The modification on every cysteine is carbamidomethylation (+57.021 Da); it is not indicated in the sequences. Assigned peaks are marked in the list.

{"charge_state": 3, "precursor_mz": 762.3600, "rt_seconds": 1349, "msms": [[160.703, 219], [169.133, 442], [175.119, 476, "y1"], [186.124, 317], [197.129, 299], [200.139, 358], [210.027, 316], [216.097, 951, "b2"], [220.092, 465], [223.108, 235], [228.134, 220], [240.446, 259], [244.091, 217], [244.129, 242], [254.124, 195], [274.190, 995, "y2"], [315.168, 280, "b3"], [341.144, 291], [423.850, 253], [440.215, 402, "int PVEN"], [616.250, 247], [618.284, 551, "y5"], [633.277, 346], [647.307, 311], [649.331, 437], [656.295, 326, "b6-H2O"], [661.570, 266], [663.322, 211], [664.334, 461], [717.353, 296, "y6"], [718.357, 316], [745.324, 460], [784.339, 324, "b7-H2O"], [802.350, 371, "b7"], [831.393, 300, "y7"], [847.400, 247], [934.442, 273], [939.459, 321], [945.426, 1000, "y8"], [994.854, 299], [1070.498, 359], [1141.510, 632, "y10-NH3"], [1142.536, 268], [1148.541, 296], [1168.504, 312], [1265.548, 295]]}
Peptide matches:
#1 TNVEETQPVENVNNVNDDVR, probability 90%
PTMs: none | Formula: C92H149N29O39 | Precursor mass error: +0.6 ppm | Backbone bonds with an ion: 9 of 19 | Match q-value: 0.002 | Precursor neutral mass: 2284.058 Da

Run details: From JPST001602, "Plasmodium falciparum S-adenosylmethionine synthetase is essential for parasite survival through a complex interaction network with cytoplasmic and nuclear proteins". Conditions of this sample: organism: Plasmodium falciparum; strain: NF54; extract: streptavidin pull-down of biotinylated proteins; method: nanoLC-MS/MS Orbitrap Exploris 480 DDA positive mode. Digestion protease: trypsin. Fragmentation by HCD.